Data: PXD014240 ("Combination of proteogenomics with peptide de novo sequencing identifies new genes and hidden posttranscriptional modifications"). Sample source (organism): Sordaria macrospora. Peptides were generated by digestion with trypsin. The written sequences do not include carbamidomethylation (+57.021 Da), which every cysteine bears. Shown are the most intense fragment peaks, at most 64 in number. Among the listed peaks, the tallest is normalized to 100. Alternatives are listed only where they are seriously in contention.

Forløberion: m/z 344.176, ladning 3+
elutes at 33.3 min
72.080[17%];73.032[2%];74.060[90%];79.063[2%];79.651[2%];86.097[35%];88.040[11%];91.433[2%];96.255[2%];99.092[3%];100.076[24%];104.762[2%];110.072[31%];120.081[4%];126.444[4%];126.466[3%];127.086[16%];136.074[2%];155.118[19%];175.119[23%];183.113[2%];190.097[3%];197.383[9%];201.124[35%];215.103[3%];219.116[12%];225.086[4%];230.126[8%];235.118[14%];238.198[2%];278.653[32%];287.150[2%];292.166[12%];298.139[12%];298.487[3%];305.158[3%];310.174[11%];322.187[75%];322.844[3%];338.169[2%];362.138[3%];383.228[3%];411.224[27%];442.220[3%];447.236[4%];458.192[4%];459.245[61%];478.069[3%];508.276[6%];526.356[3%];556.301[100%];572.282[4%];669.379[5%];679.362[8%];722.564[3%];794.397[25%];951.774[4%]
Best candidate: M(ox)VDIPHFR
Certainty: 99%
Mods: oxidation on M1 | Elemental formula: C46H71N13O12S | Monoisotopic mass: 1029.5066 Da | Intensity explained: 61% | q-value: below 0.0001 | Source protein: Zinc finger ZPR1-type domain-containing protein (SMACR_06257, A0A8S8ZHM8) | Location: 340-347 | Organism: Sordaria macrospora | Precursor neutral mass: 1029.506 Da | Order not fixed by the main ion series: M1-D3
Peaks accounted for:
ion	m/z
immonium V	72.080
immonium L/I	86.097
immonium D	88.040
immonium H	110.072
immonium F	120.081
y1	175.119
b2-CH4SO	183.113
int. VD	215.103
a2	219.116
y3(2+)	230.126
int. PH	235.118
y4(2+)	278.653
b3-CH4SO	298.139
y2-NH3	305.158
y2	322.187
p-CH4SO(3+)	322.844
p-H2O(3+)	338.169
b3	362.138
b4-CH4SO	411.224
y3-NH3	442.220
y3	459.245
b5-CH4SO	508.276
y4	556.301
b5	572.282
y5	669.379